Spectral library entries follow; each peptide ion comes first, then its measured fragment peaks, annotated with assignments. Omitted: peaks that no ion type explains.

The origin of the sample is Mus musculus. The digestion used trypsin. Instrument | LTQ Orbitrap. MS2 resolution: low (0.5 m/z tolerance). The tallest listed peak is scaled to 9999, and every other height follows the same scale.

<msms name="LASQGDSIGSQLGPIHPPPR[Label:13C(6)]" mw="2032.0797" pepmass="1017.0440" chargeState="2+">
<MZ>472.36 473.33 572.35 609.35 731.65 817.59 819.48 820.64 876.47 877.60 925.33 989.72 990.64 1008.22 1117.62 1139.54 1157.49 1204.65 1214.52 1261.61 1262.66 1374.79 1461.72 1462.70 1533.76 1543.70 1544.73 1561.77 1562.78 1658.74</MZ>
<i>8153 854 440 1758 2242 574 1883 399 2932 802 1564 1142 771 1836 428 403 432 651 319 2341 1102 532 2097 803 494 1017 1138 9999 4904 460</i>
<ion>"y4" "y4 isotope" "b6" "y5" "y14^2+" "y16^2+" "y7" "y7 isotope" "y8" "y8 isotope" "y18^2+" "y9" "y9 isotope" "prec-H2O^2+" "y10" "b12-H2O" "b12" "y11" "b13" "y12" "y12 isotope" "y13" "y14" "y14 isotope" "a16" "b16-H2O" "b16-NH3" "b16" "b16 isotope" "b17"</ion>
</msms>
Confidence: 99%

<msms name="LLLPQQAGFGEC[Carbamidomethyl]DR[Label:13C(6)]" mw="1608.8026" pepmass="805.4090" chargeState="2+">
<MZ>456.37 635.84 642.27 683.43 692.33 764.41 846.47 917.56 1045.55 1270.65</MZ>
<i>326 9999 627 204 3542 537 849 326 337 1655</i>
<ion>"y3" "y11^2+" "y5" "y12-H2O^2+" "y12^2+" "b7" "y7" "y8" "y9" "y11"</ion>
</msms>
Confidence: 99%

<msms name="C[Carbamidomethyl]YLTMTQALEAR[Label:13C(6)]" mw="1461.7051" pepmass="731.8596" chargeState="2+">
<MZ>296.00 381.25 437.35 494.47 565.37 651.11 669.06 693.51 722.91 794.46 925.52 1026.51 1082.40 1139.62</MZ>
<i>1845 3144 5929 2496 2330 2774 2332 2724 9786 6619 4755 9999 3260 6489</i>
<ion>"a2" "y3" "b3" "y4" "y5" "b5-H2O" "b5" "y6" "prec-H2O^2+" "y7" "y8" "y9" "b9" "y10"</ion>
</msms>
Confidence: 99%

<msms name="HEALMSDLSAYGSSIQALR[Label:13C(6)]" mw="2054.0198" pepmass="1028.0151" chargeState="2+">
<MZ>347.34 582.28 693.45 780.54 784.24 837.52 838.53 897.45 898.53 984.46 1000.60 1001.58 1019.20 1055.50 1071.56 1072.67 1158.60 1159.60 1218.43 1219.41 1271.63 1272.65 1473.83 1474.84 1604.88 1605.84 1717.82 1718.96 1788.91 1790.01 1875.00 1875.95</MZ>
<i>1298 2030 2957 2746 2973 8899 1278 3675 1487 9999 7940 3829 3910 3702 3782 2416 8772 2978 3957 2671 6052 3759 6163 2845 3618 2439 2377 1963 3930 2428 2024 1687</i>
<ion>"y3-H2O" "b5" "y6" "y7" "b7" "y8" "y8 isotope" "b8" "b8 isotope" "b9" "y9" "y9 isotope" "prec-H2O^2+" "b10" "y10" "y10 isotope" "y11" "y11 isotope" "b11" "b11 isotope" "y12" "y12 isotope" "y14" "y14 isotope" "y15" "y15 isotope" "y16" "y16 isotope" "y17" "y17 isotope" "b18" "b18 isotope"</ion>
</msms>
Confidence: 99%